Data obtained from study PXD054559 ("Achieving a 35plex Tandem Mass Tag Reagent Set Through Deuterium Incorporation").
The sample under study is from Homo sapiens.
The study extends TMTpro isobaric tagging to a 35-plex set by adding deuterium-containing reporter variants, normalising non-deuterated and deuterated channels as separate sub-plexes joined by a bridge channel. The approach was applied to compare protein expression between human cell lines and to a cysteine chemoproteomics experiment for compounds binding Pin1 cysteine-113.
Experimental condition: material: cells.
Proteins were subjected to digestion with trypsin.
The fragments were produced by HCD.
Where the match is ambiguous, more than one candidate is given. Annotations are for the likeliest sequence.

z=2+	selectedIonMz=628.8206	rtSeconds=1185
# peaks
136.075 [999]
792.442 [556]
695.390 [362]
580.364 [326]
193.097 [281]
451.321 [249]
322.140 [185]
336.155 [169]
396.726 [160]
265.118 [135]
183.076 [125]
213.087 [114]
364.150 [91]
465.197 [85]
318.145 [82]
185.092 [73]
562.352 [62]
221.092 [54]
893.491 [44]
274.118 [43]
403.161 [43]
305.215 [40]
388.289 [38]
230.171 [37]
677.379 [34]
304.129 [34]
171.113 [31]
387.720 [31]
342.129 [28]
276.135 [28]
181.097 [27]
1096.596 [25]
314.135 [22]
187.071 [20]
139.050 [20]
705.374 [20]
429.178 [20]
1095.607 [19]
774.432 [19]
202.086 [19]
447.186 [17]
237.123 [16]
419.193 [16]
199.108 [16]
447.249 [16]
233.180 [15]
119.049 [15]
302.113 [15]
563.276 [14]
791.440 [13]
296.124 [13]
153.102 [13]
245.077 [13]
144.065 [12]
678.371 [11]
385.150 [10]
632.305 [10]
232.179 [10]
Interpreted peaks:
| m/z | ion |
|---|---|
| 136.075 | Imm-Y |
| 144.065 | b1 |
| 171.113 | TP-CO internal |
| 181.097 | TP-H2O internal |
| 183.076 | b2-H2O |
| 185.092 | PD-CO internal |
| 193.097 | GY-CO internal |
| 199.108 | TP internal |
| 213.087 | PD internal |
| 221.092 | GY internal |
| 237.123 | YT-CO internal |
| 245.077 | DE internal |
| 265.118 | YT internal |
| 296.124 | TPD-H2O internal |
| 304.129 | GYT-H2O internal |
| 305.215 | cleaved tag |
| 314.135 | TPD internal |
| 322.140 | GYT internal |
| 336.155 | a3 |
| 342.129 | PDE internal |
| 364.150 | b3 |
| 387.720 | y4-H2O^2+ |
| 396.726 | y4^2+ |
| 419.193 | GYTP internal |
| 447.186 | b4-H2O |
| 447.249 | y5^2+ |
| 451.321 | y1 |
| 465.197 | b4 |
| 562.352 | y2-H2O |
| 580.364 | y2 |
| 677.379 | y3-H2O |
| 695.390 | y3 |
| 774.432 | y4-H2O |
| 792.442 | y4 |
| 893.491 | y5 |
Sequence: (+42.01)-TGYTPDEK(+304.21) - confident, 99%
Chemical formula: C49[13C]7H86N10[15N]2O20
Explained intensity: 89%
Protein match: NADH dehydrogenase [ubiquinone] 1 beta subcomplex subunit 6 (NDUFB6, O95139)
Position in protein: 2-9
Order taken from the database: G2-Y3